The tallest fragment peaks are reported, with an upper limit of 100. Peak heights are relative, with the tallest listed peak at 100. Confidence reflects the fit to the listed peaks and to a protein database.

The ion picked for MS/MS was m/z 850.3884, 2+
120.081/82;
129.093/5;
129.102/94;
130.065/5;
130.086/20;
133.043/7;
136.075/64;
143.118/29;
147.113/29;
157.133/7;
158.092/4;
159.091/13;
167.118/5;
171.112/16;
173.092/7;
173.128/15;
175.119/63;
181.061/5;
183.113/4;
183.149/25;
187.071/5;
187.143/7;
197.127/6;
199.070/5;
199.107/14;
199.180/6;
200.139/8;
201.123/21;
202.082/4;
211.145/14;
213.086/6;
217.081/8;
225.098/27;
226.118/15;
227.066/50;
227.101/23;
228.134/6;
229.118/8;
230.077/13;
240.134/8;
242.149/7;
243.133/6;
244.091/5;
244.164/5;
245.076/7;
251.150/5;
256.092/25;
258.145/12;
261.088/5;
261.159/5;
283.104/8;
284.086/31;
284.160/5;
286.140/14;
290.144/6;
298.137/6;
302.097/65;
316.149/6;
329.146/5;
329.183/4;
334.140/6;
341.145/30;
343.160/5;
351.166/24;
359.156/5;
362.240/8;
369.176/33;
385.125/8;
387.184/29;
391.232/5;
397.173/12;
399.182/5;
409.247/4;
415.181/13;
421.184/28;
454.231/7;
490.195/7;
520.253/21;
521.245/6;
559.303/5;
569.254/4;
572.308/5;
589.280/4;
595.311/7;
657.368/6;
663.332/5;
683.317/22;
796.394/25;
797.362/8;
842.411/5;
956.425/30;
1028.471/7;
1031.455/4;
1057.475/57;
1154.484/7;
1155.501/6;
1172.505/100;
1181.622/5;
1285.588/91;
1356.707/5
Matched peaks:
133.04  immonium C(cam)
136.08  immonium Y
143.12  int(GI-CO)
158.09  y1-NH3+
171.11  int(GI)
175.12  y1+
201.12  int(LD-CO)
217.08  a2+
227.07  b2-H2O+
229.12  int(LD)
245.08  b2+
284.09  b3-H2O+
286.14  int(DGI)
290.14  y2+
302.10  b3+
387.18  a4+
397.17  b4-H2O+
415.18  b4+
421.18  y3+
490.20  int(LDTC(+57.02))
520.25  y4+
683.32  y5+
796.39  y6+
956.43  y7+
1057.48  y8+
1154.48  y9-H2O+
1172.51  y9+
1285.59  y10+
Likeliest peptide: EDGILDTC(+57.02)LYVMDR
Assignment confidence: very strong
Could also be: nothing close
Mods: carbamidomethylation on C8
Theoretical neutral mass: 1698.7593 Da
Precursor error: +1.7 ppm
Explained intensity: 51%
Protein match: Coagulation factor XIII A chain (F13A1, P00488)
Species: Homo sapiens
Residues the ladder does not order: E1-D2

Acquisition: The sample derives from Homo sapiens. Conditions of this sample: clinical group: rheumatoid arthritis; material: CD8+ T cells; method: LC-MS/MS Q Exactive. Fragmentation was done with HCD.